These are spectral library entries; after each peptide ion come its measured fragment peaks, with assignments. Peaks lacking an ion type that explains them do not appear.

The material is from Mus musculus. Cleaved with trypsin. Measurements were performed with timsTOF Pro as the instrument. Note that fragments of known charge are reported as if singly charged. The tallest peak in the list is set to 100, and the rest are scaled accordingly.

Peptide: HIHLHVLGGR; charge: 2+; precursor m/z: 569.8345
(223.15,3) a2
(251.15,5) b2
(289.16,1) y3
(370.20,10) b3-H2O
(376.23,2) y7 2+
(402.24,4) y4
(621.35,6) y6-NH3
(638.37,36) y6
(751.46,32) y7
(888.51,100) y8
(1001.60,22) y9
(1138.66,78) parent
Certainty: high